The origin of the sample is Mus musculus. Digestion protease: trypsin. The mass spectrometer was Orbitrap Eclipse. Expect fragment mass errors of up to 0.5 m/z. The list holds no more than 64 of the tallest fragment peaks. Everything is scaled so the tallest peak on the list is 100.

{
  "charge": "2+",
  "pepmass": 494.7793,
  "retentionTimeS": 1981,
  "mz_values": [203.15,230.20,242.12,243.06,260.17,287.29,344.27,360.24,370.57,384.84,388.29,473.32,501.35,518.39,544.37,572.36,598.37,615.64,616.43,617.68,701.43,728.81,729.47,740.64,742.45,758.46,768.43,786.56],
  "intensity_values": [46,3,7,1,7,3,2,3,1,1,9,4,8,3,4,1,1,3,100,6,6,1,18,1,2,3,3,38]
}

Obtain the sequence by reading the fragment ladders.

With a charge of 2+, the precursor at m/z 494.7793 amounts to 987.544 Da as a neutral molecule.

With a proton (1.007) as the starting point, the b ladder from the N-terminus reads:
b1 287.29: +286.28 = G with the terminal +229.16
b2 388.29: +101.00 = T
b3 501.35: +113.06 = L/I
b4 616.43: +115.08 = D
b5 729.47: +113.04 = L/I
b6 786.56: +57.09 = G
From: last b ion; to: whole peptide (MH+ - H2O); difference: 183.98 = a gap that fits A + L/I, or P + S (order open)

From these steps alone: (tmt)-GTLDLG(183.98 Da). Mass does not tell L from I, so L stands for either.

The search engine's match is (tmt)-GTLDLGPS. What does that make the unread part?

- PS: calculated 184.085, observed 183.98
Total: 987.544 Da calculated, 987.544 Da from the precursor.

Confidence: confident
Ion assignments:
* 203.15 = y(2)
* 260.17 = y(3)
* 287.29 = b(1)
* 388.29 = b(2)
* 501.35 = b(3)
* 616.43 = b(4)
* 729.47 = b(5)
* 786.56 = b(6)
* 242.12 = y(3)-H2O
* 598.37 = b(4)-H2O
* 768.43 = b(6)-H2O
* 360.24 = a(2)
* 473.32 = a(3)
* 701.43 = a(5)
* 758.46 = a(6)